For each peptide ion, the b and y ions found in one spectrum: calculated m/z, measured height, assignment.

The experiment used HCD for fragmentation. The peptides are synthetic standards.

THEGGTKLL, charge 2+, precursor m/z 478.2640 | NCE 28
132.10	8	y1
239.11	100	b2
245.19	32	y2
356.17	11	b7^2
368.16	34	b3
373.28	5	y3
412.72	69	b8^2
425.18	3	b4
427.74	40	y8^2
474.33	2	y4
482.20	6	b5
531.35	4	y5
583.25	26	b6
588.37	24	y6
711.34	48	b7
717.41	62	y7
824.43	5	b8

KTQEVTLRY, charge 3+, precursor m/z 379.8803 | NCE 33
182.08	7	y1
230.15	7	b2
276.66	1	y4^2
338.18	15	y2
358.21	11	b3
451.27	37	y3
487.25	25	b4
552.31	100	y4
586.32	3	b5
651.38	8	y5

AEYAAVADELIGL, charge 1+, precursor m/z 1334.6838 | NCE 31
201.09	11	b2
364.15	34	b3
435.19	40	b4
506.22	100	b5
605.29	58	b6
676.33	23	b7
791.36	25	b8
920.40	71	b9
1033.48	12	b10

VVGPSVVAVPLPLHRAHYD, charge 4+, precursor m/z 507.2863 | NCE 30
134.04	3	y1
199.14	8	b2
256.17	2	b3
297.11	4	y2
399.69	4	y6^2
406.88	13	y10^3
434.17	3	y3
439.91	2	y11^3
440.25	10	b5
456.23	2	y7^2
504.75	100	y8^2
539.32	21	b6
561.30	9	y9^2
609.82	92	y10^2
638.39	11	b7
659.36	11	y11^2
661.31	3	y5
694.88	13	y12^2
709.42	14	b8
744.41	6	y13^2
798.36	7	y6
837.46	1	y15^2
911.45	2	y7
1008.50	23	y8
1218.64	4	y10

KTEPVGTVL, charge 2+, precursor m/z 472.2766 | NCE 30
132.10	87	y1
230.15	4	b2
231.17	36	y2
278.16	4	b5^2
306.67	2	b6^2
357.20	11	b7^2
359.19	14	b3
389.24	2	y4
406.73	2	b8^2
456.25	6	b4
555.31	22	b5
585.36	10	y6
612.34	20	b6
713.38	100	b7
812.45	73	b8

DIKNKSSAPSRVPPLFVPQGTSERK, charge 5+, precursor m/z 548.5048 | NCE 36
147.11	3	y1
152.11	1	y2^2
229.12	5	b2
260.15	2	y4^2
301.49	2	y8^3
303.21	8	y2
310.67	4	y5^2
339.18	5	y6^2
343.70	3	b6^2
357.21	3	b3
395.55	4	b11^3
403.21	5	y7^2
422.73	1	b8^2
428.57	18	b12^3
432.26	4	y3
451.74	100	y8^2
460.92	66	b13^3
471.26	5	b4
485.94	1	y13^3
493.28	24	b14^3
501.27	5	y9^2
519.29	18	y4
530.97	24	b15^3
570.99	3	y15^3
574.81	3	y10^2
579.99	7	b16^3
592.82	3	b11^2
599.35	4	b5
620.34	11	y5
632.35	2	y17^3
642.36	13	b12^2
677.36	66	y6
679.88	1	y12^2
686.38	2	b6
690.88	9	b13^2
728.40	2	y13^2
795.95	73	b15^2
805.42	21	y7
844.45	2	b8
855.99	6	y15^2
869.49	39	b16^2
902.47	43	y8
919.02	3	b17^2
1001.54	1	y9

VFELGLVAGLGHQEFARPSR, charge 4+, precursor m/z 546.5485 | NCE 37
175.12	9	y1
247.14	21	b2
359.20	9	y3
376.19	8	b3
395.54	6	y10^3
452.24	7	y12^3
475.92	10	y13^3
495.76	6	y8^2
508.94	4	y14^3
546.29	39	b5
564.29	15	y9^2
592.80	32	y10^2
649.34	12	y11^2
670.36	5	b19^3
677.85	64	y12^2
713.37	100	y13^2
733.41	7	y6
762.91	49	y14^2
819.45	6	y15^2
847.96	36	y16^2
904.50	9	y17^2

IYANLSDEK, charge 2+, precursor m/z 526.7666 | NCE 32
147.11	4	y1
276.16	18	y2
277.15	23	b2
391.18	10	y3
462.23	6	b4
478.21	18	y4
591.30	15	y5
705.34	21	y6
776.38	100	y7
777.38	28	b7
939.44	48	y8

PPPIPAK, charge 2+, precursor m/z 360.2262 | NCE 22
147.11	10	y1
195.11	8	b2
218.15	2	y2
263.17	6	y5^2
311.70	100	y6^2
315.20	18	y3
405.25	9	b4
525.34	19	y5
573.34	6	b6
622.39	24	y6